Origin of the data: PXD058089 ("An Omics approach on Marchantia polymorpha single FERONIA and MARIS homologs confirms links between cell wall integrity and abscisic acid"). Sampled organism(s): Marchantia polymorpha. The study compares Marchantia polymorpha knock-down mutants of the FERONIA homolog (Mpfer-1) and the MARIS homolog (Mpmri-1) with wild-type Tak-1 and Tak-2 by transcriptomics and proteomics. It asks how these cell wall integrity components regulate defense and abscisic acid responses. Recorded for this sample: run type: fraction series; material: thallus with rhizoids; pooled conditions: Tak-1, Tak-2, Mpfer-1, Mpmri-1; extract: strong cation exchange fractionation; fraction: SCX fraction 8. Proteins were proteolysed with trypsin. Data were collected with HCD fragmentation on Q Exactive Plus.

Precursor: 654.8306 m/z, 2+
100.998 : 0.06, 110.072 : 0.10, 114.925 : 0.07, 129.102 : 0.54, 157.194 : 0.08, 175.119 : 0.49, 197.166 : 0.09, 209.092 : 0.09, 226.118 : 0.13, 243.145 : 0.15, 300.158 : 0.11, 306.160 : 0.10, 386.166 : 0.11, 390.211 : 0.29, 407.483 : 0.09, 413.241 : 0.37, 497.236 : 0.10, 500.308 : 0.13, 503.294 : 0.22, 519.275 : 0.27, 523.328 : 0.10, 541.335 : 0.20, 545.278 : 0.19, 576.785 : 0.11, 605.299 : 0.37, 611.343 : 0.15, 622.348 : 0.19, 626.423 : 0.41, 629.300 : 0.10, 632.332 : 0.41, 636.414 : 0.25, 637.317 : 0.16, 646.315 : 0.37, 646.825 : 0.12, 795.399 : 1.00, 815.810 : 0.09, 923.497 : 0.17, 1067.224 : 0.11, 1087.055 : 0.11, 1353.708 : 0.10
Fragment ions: 129.102 a2, 175.119 y1, 243.145 int NK, 386.166 b4, 390.211 y3, 497.236 b5-NH3, 503.294 y4, 519.275 y8^2, 576.785 y9^2, 605.299 y10^2, 632.332 y5, 646.315 precursor-NH3^2, 795.399 y6, 923.497 y7
Best match: VGDNKYEISQR
Confidence: high
PTMs: none
Calculated monoisotopic mass: 1307.6470 Da
Mass error: -0.3 ppm
Share of listed intensity explained: 55%
Observed mass: 1307.647 Da
Stretches of unproven order: S9-Q10